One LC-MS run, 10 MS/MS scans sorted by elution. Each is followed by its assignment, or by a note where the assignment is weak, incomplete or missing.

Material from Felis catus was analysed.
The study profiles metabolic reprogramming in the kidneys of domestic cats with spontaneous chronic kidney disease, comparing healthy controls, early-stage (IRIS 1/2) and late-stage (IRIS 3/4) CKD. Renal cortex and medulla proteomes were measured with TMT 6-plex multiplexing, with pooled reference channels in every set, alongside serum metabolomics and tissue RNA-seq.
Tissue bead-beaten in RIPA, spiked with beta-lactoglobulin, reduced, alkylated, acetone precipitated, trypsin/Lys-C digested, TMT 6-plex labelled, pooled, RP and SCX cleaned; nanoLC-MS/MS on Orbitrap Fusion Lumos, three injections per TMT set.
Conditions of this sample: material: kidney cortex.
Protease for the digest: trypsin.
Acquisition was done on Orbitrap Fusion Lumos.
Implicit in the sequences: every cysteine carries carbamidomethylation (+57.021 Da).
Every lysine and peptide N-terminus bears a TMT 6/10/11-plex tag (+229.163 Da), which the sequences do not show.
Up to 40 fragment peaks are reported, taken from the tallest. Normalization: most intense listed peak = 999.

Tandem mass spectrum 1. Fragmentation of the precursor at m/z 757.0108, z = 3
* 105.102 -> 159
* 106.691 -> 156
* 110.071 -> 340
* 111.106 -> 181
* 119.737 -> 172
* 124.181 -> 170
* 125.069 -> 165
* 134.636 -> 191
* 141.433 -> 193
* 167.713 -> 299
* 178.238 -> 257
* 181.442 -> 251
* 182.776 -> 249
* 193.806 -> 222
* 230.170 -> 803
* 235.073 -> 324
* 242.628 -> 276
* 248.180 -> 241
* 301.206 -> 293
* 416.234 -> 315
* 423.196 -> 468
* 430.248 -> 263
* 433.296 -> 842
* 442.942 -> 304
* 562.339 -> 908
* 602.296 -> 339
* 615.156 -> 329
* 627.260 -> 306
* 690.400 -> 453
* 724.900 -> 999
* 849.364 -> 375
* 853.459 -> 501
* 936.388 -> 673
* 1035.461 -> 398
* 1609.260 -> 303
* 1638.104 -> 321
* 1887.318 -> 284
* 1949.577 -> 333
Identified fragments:
433.296 → y2 +GK
562.339 → y3 +E
690.400 → y4 +Q
853.459 → y5 +Y
301.206 → b1 +A
416.234 → b2 +D
602.296 → b4 +GE
849.364 → b6 +SC
936.388 → b7 +S
1035.461 → b8 +V
230.170 → cleaved tag
Sequence: ADGESCSVSM[+15.9949]M[+15.9949]YQEGK, 99%
Monoisotopic mass: 2268.0114 Da
Mass error: -0.4 ppm

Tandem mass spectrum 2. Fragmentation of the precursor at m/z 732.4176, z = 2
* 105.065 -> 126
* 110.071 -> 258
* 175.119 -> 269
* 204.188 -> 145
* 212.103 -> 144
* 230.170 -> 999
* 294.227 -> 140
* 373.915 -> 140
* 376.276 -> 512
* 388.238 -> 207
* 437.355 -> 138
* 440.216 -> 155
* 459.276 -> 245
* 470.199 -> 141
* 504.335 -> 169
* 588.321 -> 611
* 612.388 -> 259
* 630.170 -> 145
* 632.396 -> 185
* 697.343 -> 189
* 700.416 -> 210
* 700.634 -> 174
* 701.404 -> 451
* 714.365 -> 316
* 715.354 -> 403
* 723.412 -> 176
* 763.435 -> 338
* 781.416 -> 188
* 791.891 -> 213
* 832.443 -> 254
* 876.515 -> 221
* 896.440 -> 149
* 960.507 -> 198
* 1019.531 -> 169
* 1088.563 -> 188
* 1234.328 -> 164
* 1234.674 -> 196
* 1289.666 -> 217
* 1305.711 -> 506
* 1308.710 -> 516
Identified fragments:
376.276 → y1 +K
504.335 → y2 +Q
632.396 → y3 +Q
763.435 → y4 +M
876.515 → y5 +L
388.238 → b2 +GT
459.276 → b3 +A
588.321 → b4 +E
701.404 → b5 +L
832.443 → b6 +M
960.507 → b7 +Q
1088.563 → b8 +Q
723.412 → p-H2O++
230.170 → cleaved tag
Sequence: GTAELMQQK, 99%
Monoisotopic mass: 1462.8219 Da
Mass error: -0.9 ppm

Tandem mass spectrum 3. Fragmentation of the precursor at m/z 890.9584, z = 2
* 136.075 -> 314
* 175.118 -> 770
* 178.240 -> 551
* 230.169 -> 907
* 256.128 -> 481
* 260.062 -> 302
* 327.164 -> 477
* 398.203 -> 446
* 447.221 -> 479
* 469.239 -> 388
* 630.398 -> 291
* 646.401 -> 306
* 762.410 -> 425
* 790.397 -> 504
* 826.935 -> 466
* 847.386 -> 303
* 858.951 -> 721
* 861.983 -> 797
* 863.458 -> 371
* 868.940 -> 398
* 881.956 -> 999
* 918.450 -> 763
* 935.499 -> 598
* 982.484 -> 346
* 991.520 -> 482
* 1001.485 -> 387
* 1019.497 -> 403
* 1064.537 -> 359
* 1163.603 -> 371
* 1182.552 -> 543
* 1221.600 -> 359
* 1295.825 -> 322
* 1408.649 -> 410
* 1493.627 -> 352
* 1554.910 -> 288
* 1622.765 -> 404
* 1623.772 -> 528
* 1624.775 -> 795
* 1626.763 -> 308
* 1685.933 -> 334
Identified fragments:
175.118 → y1 +R
762.410 → y6
863.458 → y7 +T
991.520 → y8 +Q
1221.600 → y10 +TE
447.221 → b2 +GC
790.397 → b5 +LTE
918.450 → b6 +Q
1019.497 → b7 +T
1182.552 → b8 +Y
1408.649 → b10 +PE
1001.485 → b7-H2O
881.956 → p-H2O++
136.075 → imm. Y
230.169 → cleaved tag
Sequence: GCLTEQTYPEVVR, 99%
Monoisotopic mass: 1779.9028 Da
Mass error: -0.3 ppm

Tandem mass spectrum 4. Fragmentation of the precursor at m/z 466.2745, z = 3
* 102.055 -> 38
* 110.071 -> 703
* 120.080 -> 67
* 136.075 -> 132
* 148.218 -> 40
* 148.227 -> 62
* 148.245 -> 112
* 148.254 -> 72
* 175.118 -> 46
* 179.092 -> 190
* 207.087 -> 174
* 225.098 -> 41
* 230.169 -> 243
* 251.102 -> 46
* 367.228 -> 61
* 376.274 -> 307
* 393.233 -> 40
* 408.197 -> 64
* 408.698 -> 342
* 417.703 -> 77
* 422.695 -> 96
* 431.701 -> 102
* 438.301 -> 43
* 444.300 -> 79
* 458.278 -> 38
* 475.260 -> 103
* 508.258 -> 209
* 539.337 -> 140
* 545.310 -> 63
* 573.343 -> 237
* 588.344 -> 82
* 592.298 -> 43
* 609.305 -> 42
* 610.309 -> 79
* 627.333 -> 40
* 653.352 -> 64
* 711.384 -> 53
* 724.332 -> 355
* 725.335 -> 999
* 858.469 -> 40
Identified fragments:
376.274 → y1 +K
539.337 → y2 +Y
711.384 → y4 +GD
444.300 → b2 +TL
573.343 → b3 +E
858.469 → b6 +LGD
102.055 → imm. E
136.075 → imm. Y
230.169 → cleaved tag
Sequence: TLELGDYK, 98%
Monoisotopic mass: 1395.8015 Da
Mass error: +0.1 ppm

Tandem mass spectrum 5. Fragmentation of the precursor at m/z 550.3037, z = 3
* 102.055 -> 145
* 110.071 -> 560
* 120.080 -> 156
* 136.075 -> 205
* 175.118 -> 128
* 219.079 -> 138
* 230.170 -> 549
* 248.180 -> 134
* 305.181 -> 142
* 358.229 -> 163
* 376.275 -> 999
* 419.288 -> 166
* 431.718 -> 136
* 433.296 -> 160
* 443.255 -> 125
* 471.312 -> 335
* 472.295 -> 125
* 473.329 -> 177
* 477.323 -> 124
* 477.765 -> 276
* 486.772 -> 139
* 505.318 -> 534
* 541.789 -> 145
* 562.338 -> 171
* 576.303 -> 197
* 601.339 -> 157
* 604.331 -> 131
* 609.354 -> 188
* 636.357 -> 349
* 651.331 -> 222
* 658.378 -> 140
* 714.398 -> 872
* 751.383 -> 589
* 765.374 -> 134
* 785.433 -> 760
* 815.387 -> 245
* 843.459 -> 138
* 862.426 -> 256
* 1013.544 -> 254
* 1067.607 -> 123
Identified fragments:
376.275 → y1 +K
505.318 → y2 +E
636.357 → y3 +M
751.383 → y4 +D
358.229 → b1 +Q
471.312 → b2 +I
714.398 → b4 +QD
785.433 → b5 +A
1013.544 → b7 +ID
102.055 → imm. E
230.170 → cleaved tag
Sequence: QIQDAIDMEK, 99%
Monoisotopic mass: 1647.8908 Da
Mass error: -0.9 ppm

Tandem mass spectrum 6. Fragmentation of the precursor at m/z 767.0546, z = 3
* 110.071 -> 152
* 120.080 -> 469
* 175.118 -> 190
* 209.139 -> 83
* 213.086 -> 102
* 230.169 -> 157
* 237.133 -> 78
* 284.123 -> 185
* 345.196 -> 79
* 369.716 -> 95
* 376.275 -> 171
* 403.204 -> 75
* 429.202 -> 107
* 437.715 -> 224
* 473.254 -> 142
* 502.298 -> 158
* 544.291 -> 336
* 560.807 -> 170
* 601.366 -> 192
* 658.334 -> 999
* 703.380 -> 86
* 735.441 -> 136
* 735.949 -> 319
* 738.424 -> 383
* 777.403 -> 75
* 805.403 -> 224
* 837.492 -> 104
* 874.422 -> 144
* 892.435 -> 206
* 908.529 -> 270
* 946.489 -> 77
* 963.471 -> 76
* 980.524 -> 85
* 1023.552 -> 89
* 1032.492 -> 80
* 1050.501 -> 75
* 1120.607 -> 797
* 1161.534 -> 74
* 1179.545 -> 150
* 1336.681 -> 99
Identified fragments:
175.118 → y1 +R
502.298 → y4 +VLD
601.366 → y5 +V
738.424 → y6 +H
369.716 → y6++
837.492 → y7 +V
908.529 → y8 +A
1023.552 → y9 +D
1120.607 → y10 +P
560.807 → y10++
1336.681 → y12 +SE
345.196 → b1 +D
473.254 → b3 +AG
544.291 → b4 +A
658.334 → b5 +N
805.403 → b6 +F
892.435 → b7 +S
963.471 → b8 +A
1050.501 → b9 +S
1179.545 → b10 +E
874.422 → b7-H2O
1032.492 → b9-H2O
1161.534 → b10-H2O
777.403 → a6
209.139 → internal VH-CO
213.086 → internal PD
237.133 → internal VH
284.123 → internal PDA
110.071 → imm. H
120.080 → imm. F
230.169 → cleaved tag
Sequence: DAGANFSASEPDAVHVVLDR, 99%
Monoisotopic mass: 2298.1443 Da
Mass error: -1.0 ppm

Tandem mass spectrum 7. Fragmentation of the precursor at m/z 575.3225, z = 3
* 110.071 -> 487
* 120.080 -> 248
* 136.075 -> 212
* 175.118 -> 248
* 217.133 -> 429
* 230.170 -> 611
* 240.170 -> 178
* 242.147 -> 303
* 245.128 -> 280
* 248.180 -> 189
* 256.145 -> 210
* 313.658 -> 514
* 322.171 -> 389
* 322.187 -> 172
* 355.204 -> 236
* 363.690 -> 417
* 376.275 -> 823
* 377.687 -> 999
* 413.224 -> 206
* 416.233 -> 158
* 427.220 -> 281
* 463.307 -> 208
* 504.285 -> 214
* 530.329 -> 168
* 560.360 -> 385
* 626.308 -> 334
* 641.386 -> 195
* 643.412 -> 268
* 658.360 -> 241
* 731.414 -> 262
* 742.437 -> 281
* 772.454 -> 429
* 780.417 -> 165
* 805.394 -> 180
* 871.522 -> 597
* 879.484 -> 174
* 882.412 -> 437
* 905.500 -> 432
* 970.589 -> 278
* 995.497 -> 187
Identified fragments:
175.118 → y1 +R
530.329 → y4 +LLE
643.412 → y5 +L
772.454 → y6 +E
871.522 → y7 +V
970.589 → y8 +V
256.145 → b3++ +SGH
626.308 → b4 +D
313.658 → b4++
377.687 → b5++ +Q
427.220 → b6++ +V
110.071 → imm. H
230.170 → cleaved tag
Sequence: SGHDQVVELLLER, 99%
Monoisotopic mass: 1722.9467 Da
Mass error: -0.6 ppm

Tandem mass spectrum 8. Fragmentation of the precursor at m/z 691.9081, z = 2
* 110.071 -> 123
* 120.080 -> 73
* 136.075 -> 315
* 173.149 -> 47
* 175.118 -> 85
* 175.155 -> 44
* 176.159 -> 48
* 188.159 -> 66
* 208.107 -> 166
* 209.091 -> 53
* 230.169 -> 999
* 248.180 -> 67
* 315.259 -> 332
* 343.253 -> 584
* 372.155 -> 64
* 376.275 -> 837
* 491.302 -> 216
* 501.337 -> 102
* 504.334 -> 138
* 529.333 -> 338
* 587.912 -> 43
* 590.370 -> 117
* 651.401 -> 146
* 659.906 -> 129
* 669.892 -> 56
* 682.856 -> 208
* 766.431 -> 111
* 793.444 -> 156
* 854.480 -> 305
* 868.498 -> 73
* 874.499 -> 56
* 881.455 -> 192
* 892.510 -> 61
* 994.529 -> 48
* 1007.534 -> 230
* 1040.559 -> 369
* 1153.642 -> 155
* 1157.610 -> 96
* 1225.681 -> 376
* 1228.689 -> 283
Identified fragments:
376.275 → y1 +K
491.302 → y2 +D
590.370 → y3 +V
854.480 → y5 +YT
1040.559 → y6 +W
343.253 → b1 +L
529.333 → b2 +W
793.444 → b4 +YT
892.510 → b5 +V
1007.534 → b6 +D
874.499 → b5-H2O
315.259 → a1
501.337 → a2
136.075 → imm. Y
230.169 → cleaved tag
Sequence: LWYTVDK, 99%
Monoisotopic mass: 1381.8011 Da
Mass error: +0.4 ppm

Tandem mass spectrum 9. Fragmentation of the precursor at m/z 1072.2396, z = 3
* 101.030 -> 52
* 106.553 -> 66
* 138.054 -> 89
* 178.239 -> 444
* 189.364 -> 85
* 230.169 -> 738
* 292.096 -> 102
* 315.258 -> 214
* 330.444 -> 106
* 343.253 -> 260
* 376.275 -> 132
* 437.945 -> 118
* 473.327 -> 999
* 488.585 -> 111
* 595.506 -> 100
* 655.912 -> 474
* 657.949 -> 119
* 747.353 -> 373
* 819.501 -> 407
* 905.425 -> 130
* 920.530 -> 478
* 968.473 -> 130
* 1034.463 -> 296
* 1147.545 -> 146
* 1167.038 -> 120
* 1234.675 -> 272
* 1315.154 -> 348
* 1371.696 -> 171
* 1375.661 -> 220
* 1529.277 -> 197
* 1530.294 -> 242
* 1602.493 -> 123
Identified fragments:
376.275 → y1 +K
473.327 → y2 +P
655.912 → y9++
819.501 → y12++ +VLD
920.530 → y14++ +SD
1234.675 → y20++
343.253 → b1 +I
747.353 → b4 +CED
905.425 → b6 +SA
1034.463 → b7 +E
1147.545 → b8 +I
1375.661 → b10 +LD
1315.154 → b21++
1371.696 → b22++ +I
315.258 → a1
230.169 → cleaved tag
Sequence: ICEDSAEILDSDVLDRPLNIMIPK, 90%
Monoisotopic mass: 3213.7031 Da
Mass error: -1.9 ppm

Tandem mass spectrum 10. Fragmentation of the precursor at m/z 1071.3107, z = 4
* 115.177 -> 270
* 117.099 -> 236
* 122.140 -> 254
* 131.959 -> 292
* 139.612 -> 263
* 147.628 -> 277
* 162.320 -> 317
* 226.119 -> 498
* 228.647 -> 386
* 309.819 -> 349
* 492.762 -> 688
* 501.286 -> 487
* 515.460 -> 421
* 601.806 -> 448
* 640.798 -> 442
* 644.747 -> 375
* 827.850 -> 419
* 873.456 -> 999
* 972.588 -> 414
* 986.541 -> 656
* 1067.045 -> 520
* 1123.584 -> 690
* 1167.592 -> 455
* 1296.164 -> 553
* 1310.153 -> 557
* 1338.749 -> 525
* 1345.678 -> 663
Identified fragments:
873.456 → y8
986.541 → y9 +L
1338.749 → y13
501.286 → b3 +AAE
1067.045 → p-NH3++++
Sequence: AAEDTLTAEALLSAMREELSASQAPASPAALLCTPGLGLR, 60%